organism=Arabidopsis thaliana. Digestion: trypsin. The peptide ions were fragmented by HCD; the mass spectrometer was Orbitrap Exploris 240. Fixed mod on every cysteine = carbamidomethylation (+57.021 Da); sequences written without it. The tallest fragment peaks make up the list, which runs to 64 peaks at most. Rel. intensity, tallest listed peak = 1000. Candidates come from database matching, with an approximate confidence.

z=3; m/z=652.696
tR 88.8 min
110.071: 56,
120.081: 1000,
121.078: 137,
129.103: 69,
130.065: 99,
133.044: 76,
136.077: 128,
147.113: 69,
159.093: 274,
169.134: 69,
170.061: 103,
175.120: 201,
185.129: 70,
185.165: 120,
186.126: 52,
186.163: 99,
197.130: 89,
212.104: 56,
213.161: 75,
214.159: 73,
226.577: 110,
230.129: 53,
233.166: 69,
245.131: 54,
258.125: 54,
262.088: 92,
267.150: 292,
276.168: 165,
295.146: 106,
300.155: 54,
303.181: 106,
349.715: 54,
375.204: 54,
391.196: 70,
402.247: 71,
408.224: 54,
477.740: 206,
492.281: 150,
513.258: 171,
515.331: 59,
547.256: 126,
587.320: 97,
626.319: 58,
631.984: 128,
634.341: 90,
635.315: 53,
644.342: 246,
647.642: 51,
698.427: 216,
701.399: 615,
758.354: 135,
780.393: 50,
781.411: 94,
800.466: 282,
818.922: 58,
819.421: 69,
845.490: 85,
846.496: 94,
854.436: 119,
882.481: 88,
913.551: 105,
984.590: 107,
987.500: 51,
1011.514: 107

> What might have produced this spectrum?
M(ox)NTIAPNLTALVGELVGAR
Probability correct: 0.99

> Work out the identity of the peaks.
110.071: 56 none,
120.081: 1000 none,
121.078: 137 none,
129.103: 69 none,
130.065: 99 none,
133.044: 76 none,
136.077: 128 none,
147.113: 69 none,
159.093: 274 none,
169.134: 69 none,
170.061: 103 none,
175.120: 201 y1,
185.129: 70 none,
185.165: 120 none,
186.126: 52 none,
186.163: 99 none,
197.130: 89 none,
212.104: 56 none,
213.161: 75 none,
214.159: 73 none,
226.577: 110 none,
230.129: 53 none,
233.166: 69 none,
245.131: 54 none,
258.125: 54 none,
262.088: 92 b2,
267.150: 292 none,
276.168: 165 none,
295.146: 106 none,
300.155: 54 int(GEL),
303.181: 106 y3,
349.715: 54 none,
375.204: 54 none,
391.196: 70 none,
402.247: 71 y4,
408.224: 54 none,
477.740: 206 none,
492.281: 150 none,
513.258: 171 none,
515.331: 59 y5,
547.256: 126 b5,
587.320: 97 none,
626.319: 58 none,
631.984: 128 none,
634.341: 90 none,
635.315: 53 none,
644.342: 246 none,
647.642: 51 none,
698.427: 216 none,
701.399: 615 y7,
758.354: 135 b7,
780.393: 50 none,
781.411: 94 none,
800.466: 282 y8,
818.922: 58 none,
819.421: 69 none,
845.490: 85 none,
846.496: 94 none,
854.436: 119 none,
882.481: 88 none,
913.551: 105 y9,
984.590: 107 y10,
987.500: 51 none,
1011.514: 107 none

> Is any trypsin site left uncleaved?
There are none.

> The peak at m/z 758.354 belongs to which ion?
Identity of m/z 758.354: b7 - the first 7 residues (MNTIAPN), charge 1+.